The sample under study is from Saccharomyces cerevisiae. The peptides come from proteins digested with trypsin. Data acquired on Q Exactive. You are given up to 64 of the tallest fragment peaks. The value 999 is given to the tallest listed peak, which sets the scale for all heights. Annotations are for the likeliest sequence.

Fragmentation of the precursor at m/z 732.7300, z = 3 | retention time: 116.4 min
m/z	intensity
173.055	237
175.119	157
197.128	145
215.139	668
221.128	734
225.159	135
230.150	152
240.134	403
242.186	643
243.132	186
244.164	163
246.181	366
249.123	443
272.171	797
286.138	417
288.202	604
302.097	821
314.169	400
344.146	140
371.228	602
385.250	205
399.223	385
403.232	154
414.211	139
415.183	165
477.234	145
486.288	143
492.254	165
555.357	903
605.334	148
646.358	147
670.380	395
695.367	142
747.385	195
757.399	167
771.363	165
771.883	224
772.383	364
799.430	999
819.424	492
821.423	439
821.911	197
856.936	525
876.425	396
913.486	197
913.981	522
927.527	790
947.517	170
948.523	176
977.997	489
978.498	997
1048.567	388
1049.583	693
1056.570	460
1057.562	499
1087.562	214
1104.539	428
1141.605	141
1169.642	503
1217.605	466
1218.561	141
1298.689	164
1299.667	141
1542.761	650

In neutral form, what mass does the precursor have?
The calculation (m/z − 1.00728) × 3 returns 2195.168 Da.

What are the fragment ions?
{"y1": 175.12, "b2-NH3": 225.16, "b2": 242.19, "y2": 272.17, "int. AVD": 286.14, "int. EDG": 302.10, "int. ELA": 314.17, "int. VDE": 344.15, "b3": 371.23, "y3": 385.25, "int. LAVD": 399.22, "int. AVDE": 415.18, "b5": 555.36, "y6": 670.38, "y13^2": 771.88, "y13^2 isotope": 772.38, "y7": 799.43, "b14^2": 821.42, "y15^2": 856.94, "y16^2": 913.49, "y8": 927.53, "y17^2": 978.00, "y17^2 isotope": 978.50, "y9": 1056.57, "y10": 1169.64, "y11": 1298.69, "y13": 1542.76}

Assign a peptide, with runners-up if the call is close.
IKELAVDEELEKEDGLIPR
Confidence in the match: 0.99

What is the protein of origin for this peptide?
Nuclear protein localization protein 4 (NPL4, P33755), residues 113 to 131.

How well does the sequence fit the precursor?
A theoretical m/z of 732.7301 puts the error at -0.2 ppm.